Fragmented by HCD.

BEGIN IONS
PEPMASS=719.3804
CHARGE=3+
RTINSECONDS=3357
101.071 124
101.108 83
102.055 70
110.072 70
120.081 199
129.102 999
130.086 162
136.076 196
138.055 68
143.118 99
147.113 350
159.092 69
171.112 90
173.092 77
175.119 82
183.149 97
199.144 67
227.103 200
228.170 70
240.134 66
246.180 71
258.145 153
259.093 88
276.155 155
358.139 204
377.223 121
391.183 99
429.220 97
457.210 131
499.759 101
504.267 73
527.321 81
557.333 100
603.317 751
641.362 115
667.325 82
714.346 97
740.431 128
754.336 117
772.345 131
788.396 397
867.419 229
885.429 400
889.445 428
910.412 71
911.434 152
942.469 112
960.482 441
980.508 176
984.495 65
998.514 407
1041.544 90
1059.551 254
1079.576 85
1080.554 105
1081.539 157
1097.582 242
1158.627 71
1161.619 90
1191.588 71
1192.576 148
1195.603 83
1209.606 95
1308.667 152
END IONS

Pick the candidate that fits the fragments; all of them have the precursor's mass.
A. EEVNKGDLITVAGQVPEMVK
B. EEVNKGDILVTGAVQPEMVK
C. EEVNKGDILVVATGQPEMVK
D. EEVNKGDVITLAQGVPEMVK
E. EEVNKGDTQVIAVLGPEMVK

C
Matched b and y ions by option: 10 for A, 12 for B, 15 for C, 7 for D and 6 for E.

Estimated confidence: 0.99
Assigned peaks: 101.071 (Q immonium); 101.108 (K immonium); 102.055 (a1); 129.102 (y1-H2O); 130.086 (y1-NH3); 143.118 (int(VA-CO)); 147.113 (y1); 171.112 (int(VA)); 173.092 (int(AT)); 199.144 (int(VV)); 227.103 (int(PE)); 228.170 (y2-H2O); 246.180 (y2); 259.093 (b2); 377.223 (y3); 457.210 (int(PEMV)); 499.759 (b9^2+); 603.317 (y5); 714.346 (y6-NH3); 754.336 (b7-H2O); 772.345 (b7); 788.396 (y7); 867.419 (b8-H2O); 885.429 (b8); 889.445 (y8); 942.469 (y9-H2O); 960.482 (y9); 980.508 (b9-H2O); 998.514 (b9); 1041.544 (y10-H2O); 1059.551 (y10); 1079.576 (b10-H2O); 1080.554 (b10-NH3); 1097.582 (b10); 1158.627 (y11)